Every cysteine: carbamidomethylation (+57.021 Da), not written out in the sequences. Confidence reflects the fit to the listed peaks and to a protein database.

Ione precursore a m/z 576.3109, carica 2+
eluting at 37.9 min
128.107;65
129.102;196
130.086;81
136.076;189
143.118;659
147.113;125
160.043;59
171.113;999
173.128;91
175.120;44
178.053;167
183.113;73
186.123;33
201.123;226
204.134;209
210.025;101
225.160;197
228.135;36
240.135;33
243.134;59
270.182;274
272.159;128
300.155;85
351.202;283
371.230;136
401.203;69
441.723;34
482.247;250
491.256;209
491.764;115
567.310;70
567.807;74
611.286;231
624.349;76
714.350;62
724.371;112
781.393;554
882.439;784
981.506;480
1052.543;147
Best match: VAVTGIEMFGK
Confidence in the match: confident
Molecular formula: C52H86N12O15S
Calculated mass: 1150.6056 Da
Explained intensity: 85%
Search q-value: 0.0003
Source protein: Elongation factor Tu, mitochondrial (tufm, Q54HB2)
Protein positions: 284-294
Measured neutral mass: 1150.607 Da
Peaks accounted for:
m/z 129.102: y_1-H2O
m/z 130.086: y_1-NH3
m/z 143.118: a_2
m/z 147.113: y_1
m/z 171.113: b_2
m/z 173.128: int VT-CO
m/z 183.113: int VT-H2O
m/z 186.123: y_2-H2O
m/z 201.123: int VT
m/z 204.134: y_2
m/z 243.134: int IE
m/z 270.182: b_3
m/z 272.159: int AVT
m/z 300.155: int GIE
m/z 351.202: y_3
m/z 371.230: b_4
m/z 401.203: int TGIE
m/z 441.723: y_8^2+
m/z 482.247: y_4
m/z 491.256: y_9^2+
m/z 567.310: precursor-H2O^2+
m/z 567.807: precursor-H2O^2+ 13C
m/z 611.286: y_5
m/z 724.371: y_6
m/z 781.393: y_7
m/z 882.439: y_8
m/z 981.506: y_9
m/z 1052.543: y_10

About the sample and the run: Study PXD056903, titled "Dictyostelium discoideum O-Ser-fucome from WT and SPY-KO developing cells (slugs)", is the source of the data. Taxonomy: Dictyostelium discoideum. Sample conditions: strain: AX3; genotype: wild type; treatment: immunoprecipitation with anti-O-Ser-fucose antibody; extract: anti-FOS immunoprecipitate. The protease here was trypsin. Acquisition: HCD on Q Exactive Plus.